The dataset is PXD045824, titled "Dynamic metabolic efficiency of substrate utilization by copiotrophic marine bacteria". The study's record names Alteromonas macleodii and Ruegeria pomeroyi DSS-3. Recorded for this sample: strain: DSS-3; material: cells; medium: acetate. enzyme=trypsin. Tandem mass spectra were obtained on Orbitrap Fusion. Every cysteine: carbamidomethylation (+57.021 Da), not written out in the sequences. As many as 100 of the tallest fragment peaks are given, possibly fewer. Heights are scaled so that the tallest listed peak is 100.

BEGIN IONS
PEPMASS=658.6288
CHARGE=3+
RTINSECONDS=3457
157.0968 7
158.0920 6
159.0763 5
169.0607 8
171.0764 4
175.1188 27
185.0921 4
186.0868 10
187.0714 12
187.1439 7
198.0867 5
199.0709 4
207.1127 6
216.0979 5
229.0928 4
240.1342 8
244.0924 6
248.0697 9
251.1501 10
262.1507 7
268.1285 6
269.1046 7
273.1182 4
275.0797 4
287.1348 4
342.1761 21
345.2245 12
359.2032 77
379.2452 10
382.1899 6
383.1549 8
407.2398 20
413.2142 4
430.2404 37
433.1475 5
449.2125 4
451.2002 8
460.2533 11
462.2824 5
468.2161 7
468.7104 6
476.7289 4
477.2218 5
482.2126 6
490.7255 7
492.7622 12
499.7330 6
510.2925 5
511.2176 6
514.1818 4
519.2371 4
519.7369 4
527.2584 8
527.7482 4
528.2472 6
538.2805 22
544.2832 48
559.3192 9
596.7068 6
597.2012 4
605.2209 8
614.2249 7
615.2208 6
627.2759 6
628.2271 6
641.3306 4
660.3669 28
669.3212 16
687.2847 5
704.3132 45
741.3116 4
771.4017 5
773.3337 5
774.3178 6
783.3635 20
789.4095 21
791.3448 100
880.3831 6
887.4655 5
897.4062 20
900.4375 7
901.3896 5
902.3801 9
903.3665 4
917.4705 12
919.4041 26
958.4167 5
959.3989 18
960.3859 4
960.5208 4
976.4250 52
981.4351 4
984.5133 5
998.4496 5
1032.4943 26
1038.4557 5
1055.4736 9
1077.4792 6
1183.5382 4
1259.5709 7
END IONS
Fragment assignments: 175.1188 y1+ +R, 262.1507 y2+ +S, 359.2032 y3+ +P, 430.2404 y4+ +A, 544.2832 y5+ +N, 704.3132 y6+ +C, 791.3448 y7+ +S, 919.4041 y8+ +Q, 976.4250 y9+ +G, 1077.4792 y10+ +T, 157.0968 b2+ +GV, 407.2398 b4+ +LH, 538.2805 b5+ +M, 669.3212 b6+ +M, 783.3635 b7+ +N, 897.4062 b8+ +N, 998.4496 b9+ +T, 499.7330 b9++, 1055.4736 b10+ +G, 1183.5382 b11+ +Q, 158.0920 y1-NH3+, 342.1761 y3-NH3+, 413.2142 y4-NH3+, 207.1127 y4-NH3++, 527.2584 y5-NH3+, 687.2847 y6-NH3+, 773.3337 y7-H2O+, 774.3178 y7-NH3+, 901.3896 y8-H2O+, 902.3801 y8-NH3+, 451.2002 y8-H2O++, 958.4167 y9-H2O+, 959.3989 y9-NH3+, 880.3831 b8-NH3+, 981.4351 b9-NH3+, 490.7255 b9-H2O++, 1038.4557 b10-NH3+, 519.2371 b10-H2O++, 627.2759 b12-NH3++, 379.2452 a4+, 159.0763 int TG, 185.0921 int PS, 186.0868 int GQ, 198.0867 int NT-H2O, 216.0979 int NT, 229.0928 int NN, 248.0697 int SC, 251.1501 int LH, 269.1046 int HM, 273.1182 int NTG, 275.0797 int CN, 287.1348 int TGQ, 382.1899 int LHM, 433.1475 int GQSC, 519.7369 b10-H2O++ M+1
Candidates:
- GVLHMMNNTGQSCNAPSR (firm, 99%)
Calculated mass: 1972.8666 Da; Error: -1.0 ppm; Explained intensity: 70%; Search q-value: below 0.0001; Taxon: Ruegeria pomeroyi; Observed mass: 1972.865 Da